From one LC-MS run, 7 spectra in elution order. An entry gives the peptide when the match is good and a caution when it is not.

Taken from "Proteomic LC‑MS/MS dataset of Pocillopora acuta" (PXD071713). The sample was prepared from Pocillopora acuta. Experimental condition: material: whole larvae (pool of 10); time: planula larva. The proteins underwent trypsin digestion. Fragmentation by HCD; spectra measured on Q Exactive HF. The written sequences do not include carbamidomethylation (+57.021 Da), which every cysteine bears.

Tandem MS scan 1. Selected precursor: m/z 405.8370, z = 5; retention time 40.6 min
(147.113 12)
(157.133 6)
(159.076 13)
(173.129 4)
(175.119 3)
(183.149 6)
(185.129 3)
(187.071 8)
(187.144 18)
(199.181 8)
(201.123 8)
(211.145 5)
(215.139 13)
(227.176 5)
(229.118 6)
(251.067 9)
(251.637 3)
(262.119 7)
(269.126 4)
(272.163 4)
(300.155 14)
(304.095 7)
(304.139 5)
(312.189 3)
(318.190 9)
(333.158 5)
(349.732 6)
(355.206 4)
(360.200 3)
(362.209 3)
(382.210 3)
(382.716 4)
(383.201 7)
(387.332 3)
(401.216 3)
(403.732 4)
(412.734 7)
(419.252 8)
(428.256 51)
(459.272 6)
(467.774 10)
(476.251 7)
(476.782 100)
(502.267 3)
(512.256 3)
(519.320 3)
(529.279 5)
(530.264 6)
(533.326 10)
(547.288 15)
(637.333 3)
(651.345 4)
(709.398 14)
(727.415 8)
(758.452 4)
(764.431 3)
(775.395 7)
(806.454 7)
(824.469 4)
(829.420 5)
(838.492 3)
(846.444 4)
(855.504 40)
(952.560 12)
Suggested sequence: TLFNALDAILPPERPTKK with an M+1 precursor 99%
Identified fragments:
(147.113 12) y1+
(157.133 6) internal AL-CO
(159.076 13) internal DA-CO
(173.129 4) none
(175.119 3) none
(183.149 6) internal LP-CO
(185.129 3) internal AL
(187.071 8) internal DA
(187.144 18) a2+
(199.181 8) internal IL-CO
(201.123 8) internal LD-CO
(211.145 5) internal LP
(215.139 13) b2+
(227.176 5) internal IL
(229.118 6) internal LD
(251.067 9) none
(251.637 3) none
(262.119 7) internal FN
(269.126 4) none
(272.163 4) none
(300.155 14) internal ALD
(304.095 7) none
(304.139 5) none
(312.189 3) none
(318.190 9) y8+++
(333.158 5) internal FNA
(349.732 6) none
(355.206 4) internal RPT
(360.200 3) none
(362.209 3) b3+
(382.210 3) none
(382.716 4) none
(383.201 7) internal PER
(387.332 3) none
(401.216 3) none
(403.732 4) none
(412.734 7) none
(419.252 8) y7-H2O++
(428.256 51) y7++
(459.272 6) none
(467.774 10) y8-H2O++
(476.251 7) b4+
(476.782 100) y8++
(502.267 3) none
(512.256 3) none
(519.320 3) none
(529.279 5) b5-H2O+
(530.264 6) b5-NH3+
(533.326 10) y9++
(547.288 15) b5+
(637.333 3) none
(651.345 4) none
(709.398 14) internal PERPTK
(727.415 8) none
(758.452 4) y6+
(764.431 3) none
(775.395 7) b7+
(806.454 7) none
(824.469 4) none
(829.420 5) none
(838.492 3) none
(846.444 4) b8+
(855.504 40) y7+
(952.560 12) y8+

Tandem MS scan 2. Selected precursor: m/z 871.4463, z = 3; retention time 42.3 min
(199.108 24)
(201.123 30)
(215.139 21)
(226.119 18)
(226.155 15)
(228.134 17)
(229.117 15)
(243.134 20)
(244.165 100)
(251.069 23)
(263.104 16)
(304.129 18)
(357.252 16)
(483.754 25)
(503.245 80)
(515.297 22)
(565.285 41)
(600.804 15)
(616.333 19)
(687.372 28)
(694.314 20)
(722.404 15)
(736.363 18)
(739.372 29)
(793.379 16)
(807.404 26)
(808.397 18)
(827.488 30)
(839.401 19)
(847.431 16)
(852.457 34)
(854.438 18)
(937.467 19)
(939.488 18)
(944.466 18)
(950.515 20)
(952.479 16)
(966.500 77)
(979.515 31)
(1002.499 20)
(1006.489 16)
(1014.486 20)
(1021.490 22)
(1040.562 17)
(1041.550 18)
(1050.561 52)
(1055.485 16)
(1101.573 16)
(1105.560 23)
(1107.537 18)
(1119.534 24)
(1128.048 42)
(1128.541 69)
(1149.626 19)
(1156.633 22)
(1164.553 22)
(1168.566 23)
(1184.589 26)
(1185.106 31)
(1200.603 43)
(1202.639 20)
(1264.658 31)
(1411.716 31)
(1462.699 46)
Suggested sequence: ERPLENLNYAFDVAEKHLDIPK with an M+1 precursor 75%
Identified fragments:
(199.108 24) none
(201.123 30) none
(215.139 21) none
(226.119 18) none
(226.155 15) y2-H2O+
(228.134 17) none
(229.117 15) none
(243.134 20) none
(244.165 100) y2+
(251.069 23) none
(263.104 16) none
(304.129 18) none
(357.252 16) y3+
(483.754 25) b8++
(503.245 80) none
(515.297 22) none
(565.285 41) b9++
(600.804 15) b10++
(616.333 19) none
(687.372 28) none
(694.314 20) none
(722.404 15) none
(736.363 18) none
(739.372 29) b6+
(793.379 16) none
(807.404 26) none
(808.397 18) b14-NH3++
(827.488 30) none
(839.401 19) none
(847.431 16) none
(852.457 34) b7+
(854.438 18) none
(937.467 19) none
(939.488 18) none
(944.466 18) none
(950.515 20) none
(952.479 16) none
(966.500 77) b8+
(979.515 31) none
(1002.499 20) none
(1006.489 16) none
(1014.486 20) none
(1021.490 22) none
(1040.562 17) none
(1041.550 18) none
(1050.561 52) none
(1055.485 16) none
(1101.573 16) none
(1105.560 23) none
(1107.537 18) none
(1119.534 24) none
(1128.048 42) b19++
(1128.541 69) b19++ M+1
(1149.626 19) none
(1156.633 22) none
(1164.553 22) none
(1168.566 23) none
(1184.589 26) b20++
(1185.106 31) none
(1200.603 43) b10+
(1202.639 20) none
(1264.658 31) none
(1411.716 31) none
(1462.699 46) b12+

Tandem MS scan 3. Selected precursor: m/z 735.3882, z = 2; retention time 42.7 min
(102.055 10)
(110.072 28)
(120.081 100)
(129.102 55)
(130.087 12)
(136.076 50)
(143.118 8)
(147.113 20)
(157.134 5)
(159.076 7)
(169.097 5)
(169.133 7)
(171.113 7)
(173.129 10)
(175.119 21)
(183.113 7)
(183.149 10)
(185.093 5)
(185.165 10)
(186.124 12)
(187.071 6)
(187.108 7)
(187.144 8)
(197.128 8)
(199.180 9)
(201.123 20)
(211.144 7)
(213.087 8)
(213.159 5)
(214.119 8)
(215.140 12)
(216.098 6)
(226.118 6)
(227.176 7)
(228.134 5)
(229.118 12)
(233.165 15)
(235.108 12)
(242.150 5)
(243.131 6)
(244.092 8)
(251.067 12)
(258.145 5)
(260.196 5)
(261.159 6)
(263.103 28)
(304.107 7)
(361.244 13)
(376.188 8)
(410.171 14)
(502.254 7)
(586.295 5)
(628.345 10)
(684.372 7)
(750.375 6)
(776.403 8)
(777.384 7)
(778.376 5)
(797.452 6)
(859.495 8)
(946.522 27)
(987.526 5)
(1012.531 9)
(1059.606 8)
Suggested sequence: FDFLSNGDLVTLK with an M+1 precursor 99%
Identified fragments:
(102.055 10) none
(110.072 28) none
(120.081 100) imm. F
(129.102 55) y1-H2O+
(130.087 12) y1-NH3+
(136.076 50) none
(143.118 8) none
(147.113 20) y1+
(157.134 5) none
(159.076 7) none
(169.097 5) none
(169.133 7) none
(171.113 7) none
(173.129 10) none
(175.119 21) none
(183.113 7) none
(183.149 10) none
(185.093 5) none
(185.165 10) none
(186.124 12) none
(187.071 6) none
(187.108 7) none
(187.144 8) none
(197.128 8) none
(199.180 9) none
(201.123 20) none
(211.144 7) none
(213.087 8) none
(213.159 5) none
(214.119 8) none
(215.140 12) none
(216.098 6) none
(226.118 6) none
(227.176 7) none
(228.134 5) none
(229.118 12) none
(233.165 15) none
(235.108 12) a2+
(242.150 5) none
(243.131 6) none
(244.092 8) none
(251.067 12) none
(258.145 5) none
(260.196 5) y2+
(261.159 6) none
(263.103 28) b2+
(304.107 7) none
(361.244 13) y3+
(376.188 8) internal DFL
(410.171 14) b3+
(502.254 7) none
(586.295 5) none
(628.345 10) none
(684.372 7) none
(750.375 6) none
(776.403 8) none
(777.384 7) none
(778.376 5) none
(797.452 6) none
(859.495 8) y8+
(946.522 27) y9+
(987.526 5) none
(1012.531 9) none
(1059.606 8) y10+

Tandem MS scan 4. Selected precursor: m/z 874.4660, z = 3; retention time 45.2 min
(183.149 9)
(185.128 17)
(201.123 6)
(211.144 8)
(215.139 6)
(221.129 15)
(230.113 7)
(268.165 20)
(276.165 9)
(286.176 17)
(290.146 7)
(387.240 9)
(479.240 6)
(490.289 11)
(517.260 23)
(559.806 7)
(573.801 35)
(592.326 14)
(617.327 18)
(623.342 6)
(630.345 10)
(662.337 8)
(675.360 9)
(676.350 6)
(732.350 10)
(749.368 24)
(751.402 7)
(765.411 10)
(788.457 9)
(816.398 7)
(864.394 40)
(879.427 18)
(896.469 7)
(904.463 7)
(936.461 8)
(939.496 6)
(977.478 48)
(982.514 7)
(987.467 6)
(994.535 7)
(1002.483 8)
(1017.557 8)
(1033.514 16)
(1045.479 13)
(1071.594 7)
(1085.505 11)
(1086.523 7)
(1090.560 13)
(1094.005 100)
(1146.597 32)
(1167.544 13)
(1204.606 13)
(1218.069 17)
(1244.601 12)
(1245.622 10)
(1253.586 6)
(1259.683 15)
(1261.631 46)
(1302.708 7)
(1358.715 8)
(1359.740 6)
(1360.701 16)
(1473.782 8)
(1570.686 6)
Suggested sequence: LPPHFPVTQELVGNLLDSGDTLEK with an M+2 precursor 99%
Protein: Uncharacterized protein (PMEA_00029146, A0AAU9W1E8)
Identified fragments:
(183.149 9) a2+
(185.128 17) none
(201.123 6) internal VT
(211.144 8) b2+
(215.139 6) internal TL
(221.129 15) none
(230.113 7) internal TQ
(268.165 20) none
(276.165 9) none
(286.176 17) none
(290.146 7) none
(387.240 9) none
(479.240 6) internal PPHF
(490.289 11) y4+
(517.260 23) none
(559.806 7) none
(573.801 35) b10++
(592.326 14) b5+
(617.327 18) none
(623.342 6) none
(630.345 10) b11++
(662.337 8) y6+
(675.360 9) internal PPHFPV
(676.350 6) none
(732.350 10) y7-NH3+
(749.368 24) y7+
(751.402 7) none
(765.411 10) b14++
(788.457 9) b7+
(816.398 7) none
(864.394 40) y8+
(879.427 18) none
(896.469 7) none
(904.463 7) none
(936.461 8) none
(939.496 6) none
(977.478 48) y9+
(982.514 7) none
(987.467 6) none
(994.535 7) none
(1002.483 8) none
(1017.557 8) b9+
(1033.514 16) none
(1045.479 13) none
(1071.594 7) none
(1085.505 11) none
(1086.523 7) none
(1090.560 13) y10+
(1094.005 100) none
(1146.597 32) b10+
(1167.544 13) none
(1204.606 13) y11+
(1218.069 17) none
(1244.601 12) y12-NH3+
(1245.622 10) none
(1253.586 6) none
(1259.683 15) b11+
(1261.631 46) y12+
(1302.708 7) none
(1358.715 8) none
(1359.740 6) none
(1360.701 16) y13+
(1473.782 8) y14+
(1570.686 6) none

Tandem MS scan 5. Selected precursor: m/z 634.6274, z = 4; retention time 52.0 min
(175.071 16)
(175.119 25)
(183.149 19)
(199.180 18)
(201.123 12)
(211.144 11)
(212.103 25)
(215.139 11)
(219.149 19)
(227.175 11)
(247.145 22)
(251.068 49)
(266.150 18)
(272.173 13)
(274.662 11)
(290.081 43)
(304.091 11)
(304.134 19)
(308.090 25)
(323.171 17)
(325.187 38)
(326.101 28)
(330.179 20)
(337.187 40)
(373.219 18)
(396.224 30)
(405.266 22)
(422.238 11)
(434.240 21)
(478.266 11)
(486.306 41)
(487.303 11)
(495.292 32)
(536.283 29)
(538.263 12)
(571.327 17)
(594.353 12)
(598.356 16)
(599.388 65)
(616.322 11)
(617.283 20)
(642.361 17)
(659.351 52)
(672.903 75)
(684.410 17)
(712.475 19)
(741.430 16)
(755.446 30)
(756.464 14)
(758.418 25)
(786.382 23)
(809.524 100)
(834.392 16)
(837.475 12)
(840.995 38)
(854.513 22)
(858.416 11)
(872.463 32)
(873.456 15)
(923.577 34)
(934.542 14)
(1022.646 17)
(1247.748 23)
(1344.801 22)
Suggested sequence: VFLPNLAVPPAAPPQVNPLLLTPR with an M+1 precursor 99%
Identified fragments:
(175.071 16) none
(175.119 25) y1+
(183.149 19) internal LP-CO
(199.180 18) internal LL-CO
(201.123 12) none
(211.144 11) internal LP
(212.103 25) internal PN
(215.139 11) internal LT
(219.149 19) a2+
(227.175 11) internal LL
(247.145 22) b2+
(251.068 49) none
(266.150 18) internal PPA
(272.173 13) y2+
(274.662 11) none
(290.081 43) none
(304.091 11) none
(304.134 19) none
(308.090 25) none
(323.171 17) internal PPQ
(325.187 38) internal LPN
(326.101 28) none
(330.179 20) none
(337.187 40) internal PPAA
(373.219 18) y3+
(396.224 30) internal PNLA
(405.266 22) y7++
(422.238 11) internal PPQV
(434.240 21) internal PPAAP
(478.266 11) none
(486.306 41) y4+
(487.303 11) none
(495.292 32) internal PNLAV
(536.283 29) internal PPQVN
(538.263 12) none
(571.327 17) b5+
(594.353 12) none
(598.356 16) none
(599.388 65) y5+
(616.322 11) none
(617.283 20) none
(642.361 17) none
(659.351 52) none
(672.903 75) y12++
(684.410 17) b6+
(712.475 19) y6+
(741.430 16) none
(755.446 30) b7+
(756.464 14) none
(758.418 25) none
(786.382 23) none
(809.524 100) y7+
(834.392 16) none
(837.475 12) none
(840.995 38) y16++
(854.513 22) b8+
(858.416 11) none
(872.463 32) none
(873.456 15) none
(923.577 34) y8+
(934.542 14) b9-NH3+
(1022.646 17) y9+
(1247.748 23) y11+
(1344.801 22) y12+

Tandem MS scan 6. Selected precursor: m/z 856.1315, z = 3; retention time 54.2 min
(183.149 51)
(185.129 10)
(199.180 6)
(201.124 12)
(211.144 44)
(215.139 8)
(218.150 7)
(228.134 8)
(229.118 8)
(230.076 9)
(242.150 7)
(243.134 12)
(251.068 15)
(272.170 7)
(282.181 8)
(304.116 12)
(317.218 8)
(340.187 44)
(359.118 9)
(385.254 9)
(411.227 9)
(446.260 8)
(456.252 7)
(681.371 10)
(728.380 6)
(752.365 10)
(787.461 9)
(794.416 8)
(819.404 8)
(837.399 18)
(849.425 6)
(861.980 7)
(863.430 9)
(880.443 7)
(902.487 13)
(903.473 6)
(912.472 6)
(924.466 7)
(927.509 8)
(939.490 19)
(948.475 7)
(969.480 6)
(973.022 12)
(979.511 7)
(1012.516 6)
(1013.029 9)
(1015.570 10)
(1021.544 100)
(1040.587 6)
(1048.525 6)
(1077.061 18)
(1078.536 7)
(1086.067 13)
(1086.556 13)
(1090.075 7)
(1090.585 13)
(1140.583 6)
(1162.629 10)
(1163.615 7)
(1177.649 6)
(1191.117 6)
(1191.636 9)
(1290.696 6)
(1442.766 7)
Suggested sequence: ALPLEPPNLNTDKFIDDLLEVAK with an M+1 precursor 99%
Identified fragments:
(183.149 51) none
(185.129 10) b2+
(199.180 6) none
(201.124 12) y2-NH3+
(211.144 44) none
(215.139 8) none
(218.150 7) y2+
(228.134 8) none
(229.118 8) none
(230.076 9) none
(242.150 7) none
(243.134 12) none
(251.068 15) none
(272.170 7) none
(282.181 8) b3+
(304.116 12) none
(317.218 8) y3+
(340.187 44) internal PLE
(359.118 9) none
(385.254 9) none
(411.227 9) none
(446.260 8) y4+
(456.252 7) none
(681.371 10) none
(728.380 6) none
(752.365 10) none
(787.461 9) y7+
(794.416 8) none
(819.404 8) none
(837.399 18) none
(849.425 6) none
(861.980 7) none
(863.430 9) none
(880.443 7) none
(902.487 13) y8+
(903.473 6) none
(912.472 6) none
(924.466 7) none
(927.509 8) none
(939.490 19) none
(948.475 7) none
(969.480 6) none
(973.022 12) y17++
(979.511 7) none
(1012.516 6) none
(1013.029 9) y18-NH3++
(1015.570 10) y9+
(1021.544 100) y18++
(1040.587 6) none
(1048.525 6) none
(1077.061 18) y19-H2O++
(1078.536 7) none
(1086.067 13) y19++
(1086.556 13) none
(1090.075 7) none
(1090.585 13) none
(1140.583 6) none
(1162.629 10) y10+
(1163.615 7) none
(1177.649 6) none
(1191.117 6) y21++
(1191.636 9) none
(1290.696 6) none
(1442.766 7) none

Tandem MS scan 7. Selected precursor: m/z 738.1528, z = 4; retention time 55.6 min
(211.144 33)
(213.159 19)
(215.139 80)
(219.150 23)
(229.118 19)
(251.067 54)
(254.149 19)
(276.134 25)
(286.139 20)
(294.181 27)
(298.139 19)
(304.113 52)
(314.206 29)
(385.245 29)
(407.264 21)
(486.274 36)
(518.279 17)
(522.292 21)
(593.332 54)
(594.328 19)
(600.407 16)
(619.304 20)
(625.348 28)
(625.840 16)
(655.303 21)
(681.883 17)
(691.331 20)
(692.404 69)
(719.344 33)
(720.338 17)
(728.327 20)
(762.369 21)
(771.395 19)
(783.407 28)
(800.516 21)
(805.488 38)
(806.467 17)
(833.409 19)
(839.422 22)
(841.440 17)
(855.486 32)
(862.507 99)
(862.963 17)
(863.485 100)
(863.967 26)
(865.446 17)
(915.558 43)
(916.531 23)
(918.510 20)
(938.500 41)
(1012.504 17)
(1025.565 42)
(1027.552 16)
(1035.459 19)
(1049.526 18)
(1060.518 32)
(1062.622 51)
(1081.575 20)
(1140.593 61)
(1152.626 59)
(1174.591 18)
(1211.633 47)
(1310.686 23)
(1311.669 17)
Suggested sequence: TIVAINKDPEAPIFQVADYGLVADLFK with an M+2 precursor 98%
Protein: Electron transfer flavoprotein subunit alpha (pdam_00013937, A0A3M6U8Q7)
Identified fragments:
(211.144 33) internal PI
(213.159 19) internal IV
(215.139 80) b2+
(219.150 23) none
(229.118 19) internal DL
(251.067 54) none
(254.149 19) none
(276.134 25) internal FQ
(286.139 20) internal VAD
(294.181 27) y2+
(298.139 19) internal PEA
(304.113 52) none
(314.206 29) b3+
(385.245 29) b4+
(407.264 21) y3+
(486.274 36) internal PIFQ
(518.279 17) none
(522.292 21) y4+
(593.332 54) y5+
(594.328 19) none
(600.407 16) none
(619.304 20) none
(625.348 28) b12++
(625.840 16) none
(655.303 21) none
(681.883 17) b13++
(691.331 20) none
(692.404 69) y6+
(719.344 33) none
(720.338 17) none
(728.327 20) none
(762.369 21) none
(771.395 19) none
(783.407 28) none
(800.516 21) none
(805.488 38) y7+
(806.467 17) none
(833.409 19) none
(839.422 22) none
(841.440 17) y15-NH3++
(855.486 32) b8+
(862.507 99) y8+
(862.963 17) none
(863.485 100) none
(863.967 26) none
(865.446 17) none
(915.558 43) none
(916.531 23) none
(918.510 20) none
(938.500 41) none
(1012.504 17) none
(1025.565 42) y9+
(1027.552 16) none
(1035.459 19) none
(1049.526 18) none
(1060.518 32) none
(1062.622 51) none
(1081.575 20) b10+
(1140.593 61) y10+
(1152.626 59) b11+
(1174.591 18) none
(1211.633 47) y11+
(1310.686 23) y12+
(1311.669 17) none